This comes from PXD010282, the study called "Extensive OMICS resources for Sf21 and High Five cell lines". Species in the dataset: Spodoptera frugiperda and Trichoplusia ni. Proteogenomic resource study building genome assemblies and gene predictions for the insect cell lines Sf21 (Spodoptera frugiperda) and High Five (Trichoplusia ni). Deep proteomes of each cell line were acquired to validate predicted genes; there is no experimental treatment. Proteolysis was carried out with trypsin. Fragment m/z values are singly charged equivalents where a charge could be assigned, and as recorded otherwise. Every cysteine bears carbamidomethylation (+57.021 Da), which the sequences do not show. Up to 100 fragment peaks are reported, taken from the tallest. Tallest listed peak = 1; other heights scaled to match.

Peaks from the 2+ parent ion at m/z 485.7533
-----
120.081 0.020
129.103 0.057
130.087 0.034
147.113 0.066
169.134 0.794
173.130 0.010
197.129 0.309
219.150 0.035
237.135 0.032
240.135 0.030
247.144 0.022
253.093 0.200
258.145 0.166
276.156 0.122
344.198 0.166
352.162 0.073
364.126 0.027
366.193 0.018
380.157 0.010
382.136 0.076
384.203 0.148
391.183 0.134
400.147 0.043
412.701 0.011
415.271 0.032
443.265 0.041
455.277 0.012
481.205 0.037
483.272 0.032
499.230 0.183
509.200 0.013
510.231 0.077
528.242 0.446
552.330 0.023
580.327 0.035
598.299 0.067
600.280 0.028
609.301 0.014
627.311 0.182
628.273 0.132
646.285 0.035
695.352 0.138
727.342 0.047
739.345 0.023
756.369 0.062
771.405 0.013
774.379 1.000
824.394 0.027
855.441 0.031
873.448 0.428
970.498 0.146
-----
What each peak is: 774.379 (y6); 169.134 (a2); 528.242 (y4); 873.448 (y7); 197.129 (b2); 253.093 (HD internal); 499.230 (FVHD internal); 627.311 (y5); 258.145 (y2-H2O); 344.198 (b3); 384.203 (FVH internal); 970.498 (precursor); 695.352 (b6); 391.183 (y3); 276.156 (y2); 510.231 (y4-H2O); 382.136 (HDE internal); 352.162 (VHD internal); 147.113 (y1); 756.369 (y6-H2O); 129.103 (y1-H2O); 443.265 (b4); 481.205 (VHDE internal); 580.327 (b5); 219.150 (VF-CO internal); 130.087 (y1-NH3); 483.272 (VFVH internal); 415.271 (a4); 237.135 (VH internal); 855.441 (y7-H2O); 364.126 (HDE-H2O internal); 824.394 (b7); 552.330 (a5); 247.144 (VF internal); 120.081 (immonium F); 609.301 (y5-H2O); 412.701 (b7^2)
Interpretation: PVFVHDEK - 0.99
Calculated monoisotopic mass: 969.4920 Da
Mass error: +0.1 ppm
Share of listed intensity explained: 92%
Bond coverage: 7 of 7
Cleavage: one end was not made by the enzyme
Order not shown by the fragments: none